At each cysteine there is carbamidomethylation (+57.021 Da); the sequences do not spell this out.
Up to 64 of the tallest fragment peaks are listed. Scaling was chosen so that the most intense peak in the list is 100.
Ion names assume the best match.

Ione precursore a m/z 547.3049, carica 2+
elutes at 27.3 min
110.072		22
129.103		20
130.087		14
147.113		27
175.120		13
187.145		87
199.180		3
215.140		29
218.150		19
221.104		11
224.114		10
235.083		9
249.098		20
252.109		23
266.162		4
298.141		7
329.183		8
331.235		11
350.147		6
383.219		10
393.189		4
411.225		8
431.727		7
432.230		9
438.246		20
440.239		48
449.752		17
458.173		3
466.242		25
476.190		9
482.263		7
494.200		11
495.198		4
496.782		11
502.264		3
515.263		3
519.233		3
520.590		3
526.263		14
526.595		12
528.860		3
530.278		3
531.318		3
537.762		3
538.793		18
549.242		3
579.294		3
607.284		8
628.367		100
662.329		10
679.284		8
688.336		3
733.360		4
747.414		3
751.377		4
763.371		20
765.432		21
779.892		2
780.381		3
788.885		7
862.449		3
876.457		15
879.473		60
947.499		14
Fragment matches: y1 (147.113); y2 (218.150); y3 (331.235); y5 (531.318); y5 2+ (266.162); y6 (628.367); y7 (765.432); y7 2+ (383.219); y8 (879.473); y8 2+ (440.239); y9 2+ (496.782); b2 (215.140); b3 (329.183); b4 (466.242); b7 (763.371); b8 (876.457); b9 (947.499); y1-H2O (129.103); y1-NH3 (130.087); y8-NH3 (862.449); y8-NH3 2+ (431.727); a2 (187.145); a4 (438.246); precursor-NH3 2+ (538.793); int(NH-CO) (224.114); int(NH) (252.109); int(PAQ[Deamidated]) (298.141); int(PAQ[Deamidated]L) (411.225); int(PAQ[Deamidated]LA) (482.263); imm. H (110.072)
Interpretation: TINHPAQ[Deamidated]LAK, 0.99
Precursor error: +2.3 ppm
Share of listed intensity explained: 75%
Backbone bonds with an ion: 8 of 9
Source protein: Voltage-dependent L-type calcium channel subunit beta-3 (CACNB3, P54284)
Protein positions: 273-282
Protein's organism: Homo sapiens
Observed mass: 1092.595 Da

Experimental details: Material from Homo sapiens was analysed. Note that fragmentation was by HCD.